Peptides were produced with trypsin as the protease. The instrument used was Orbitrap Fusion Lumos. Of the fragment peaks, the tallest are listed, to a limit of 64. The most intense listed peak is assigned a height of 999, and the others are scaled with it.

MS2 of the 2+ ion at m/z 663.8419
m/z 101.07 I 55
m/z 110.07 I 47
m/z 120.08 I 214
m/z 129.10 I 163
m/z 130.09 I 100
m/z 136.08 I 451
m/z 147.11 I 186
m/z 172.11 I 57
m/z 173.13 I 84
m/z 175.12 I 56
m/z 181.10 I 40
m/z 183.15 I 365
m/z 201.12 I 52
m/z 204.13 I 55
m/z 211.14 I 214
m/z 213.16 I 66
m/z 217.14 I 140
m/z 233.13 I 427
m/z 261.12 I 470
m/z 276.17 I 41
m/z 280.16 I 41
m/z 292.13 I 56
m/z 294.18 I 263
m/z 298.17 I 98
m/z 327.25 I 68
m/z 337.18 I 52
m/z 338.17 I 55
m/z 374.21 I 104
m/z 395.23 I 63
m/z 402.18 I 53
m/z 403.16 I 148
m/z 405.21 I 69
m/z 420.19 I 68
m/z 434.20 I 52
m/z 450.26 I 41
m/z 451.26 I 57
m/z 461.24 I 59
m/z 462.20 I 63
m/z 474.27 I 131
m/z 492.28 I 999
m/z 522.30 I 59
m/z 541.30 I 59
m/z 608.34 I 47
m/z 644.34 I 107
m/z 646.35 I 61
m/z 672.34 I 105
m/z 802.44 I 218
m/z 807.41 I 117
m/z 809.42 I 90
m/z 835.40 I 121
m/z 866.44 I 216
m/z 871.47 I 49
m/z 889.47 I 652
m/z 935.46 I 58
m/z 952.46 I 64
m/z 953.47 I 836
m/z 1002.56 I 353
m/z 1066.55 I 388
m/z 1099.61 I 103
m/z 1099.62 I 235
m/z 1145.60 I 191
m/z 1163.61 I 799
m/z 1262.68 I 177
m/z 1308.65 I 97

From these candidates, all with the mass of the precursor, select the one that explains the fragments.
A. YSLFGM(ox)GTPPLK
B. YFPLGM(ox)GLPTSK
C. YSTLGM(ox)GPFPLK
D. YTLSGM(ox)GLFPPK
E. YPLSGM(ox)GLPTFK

It is E, YPLSGM(ox)GLPTFK. The b and y ion matches total 2 for A, 2 for B, 2 for C, 2 for D and 14 for E.

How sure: 99%
Peaks accounted for: 492.28 is y4+, 953.47 is y9+, 1163.61 is y11+, 889.47 is y9-CH4SO+, 261.12 is b2+, 136.08 is imm Y, 233.13 is a2+, 1066.55 is y10+, 183.15 is int. PL-CO, 1002.56 is y10-CH4SO+, 294.18 is y2+, 802.44 is y8-CH4SO+, 866.44 is y8+, 120.08 is imm F, 211.14 is int. PL, 1145.60 is y11-H2O+, 147.11 is y1+, 129.10 is y1-H2O+, 474.27 is y4-H2O+, 835.40 is b8+, 807.41 is a8+, 374.21 is b3+, 1099.61 is y11-CH4SO+, 130.09 is y1-NH3+, 298.17 is int. PLS, 809.42 is y7+, 173.13 is int. LS-CO, 405.21 is y7++, 395.23 is y3+, 461.24 is b4+, 935.46 is y9-H2O+, 201.12 is int. LS, 280.16 is int. PLS-H2O, 276.17 is y2-H2O+